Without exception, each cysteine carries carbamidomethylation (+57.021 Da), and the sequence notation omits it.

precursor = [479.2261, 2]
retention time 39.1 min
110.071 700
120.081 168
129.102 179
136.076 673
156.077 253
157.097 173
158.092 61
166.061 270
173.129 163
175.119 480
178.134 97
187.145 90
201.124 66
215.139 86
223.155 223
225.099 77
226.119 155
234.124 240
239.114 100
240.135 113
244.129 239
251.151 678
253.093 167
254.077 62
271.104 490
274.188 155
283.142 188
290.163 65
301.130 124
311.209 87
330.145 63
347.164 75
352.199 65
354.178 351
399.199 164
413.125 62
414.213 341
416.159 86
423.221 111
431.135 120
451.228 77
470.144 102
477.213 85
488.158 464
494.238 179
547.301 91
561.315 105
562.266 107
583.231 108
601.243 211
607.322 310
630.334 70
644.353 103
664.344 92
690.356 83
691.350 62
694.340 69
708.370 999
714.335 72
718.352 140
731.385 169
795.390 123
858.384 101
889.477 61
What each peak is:
| m/z | ion |
|---|---|
| 110.071 | imm(H) |
| 129.102 | a2 |
| 156.077 | y1 |
| 157.097 | b2 |
| 226.119 | b3-H2O |
| 244.129 | b3 |
| 253.093 | y2-H2O |
| 254.077 | y2-NH3 |
| 271.104 | y2 |
| 413.125 | y3-H2O |
| 431.135 | y3 |
| 470.144 | y4-H2O |
| 488.158 | y4 |
| 601.243 | y5 |
| 714.335 | y6 |
| 858.384 | y8 |
Candidates: {"VGSLLGCN[Deamidated]H": 0.99}
Mods: deamidation on N8 | Molecular formula: C39H64N12O14S | Share of listed intensity explained: 29% | Bonds covered: 8 of 8 | Source protein: Hemopexin (HPX, A0A6J2C3G1) | Protein positions: 455-463 | Protein's organism: Zalophus californianus | Neutral mass: 956.438 Da | Stretches of unproven order: none

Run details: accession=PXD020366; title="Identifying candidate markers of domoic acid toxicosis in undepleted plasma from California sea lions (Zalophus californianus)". The specimen is from Zalophus californianus. Sample details: material: plasma, undepleted. Proteolysis was carried out with trypsin. The mass spectrometer was Orbitrap Fusion Lumos.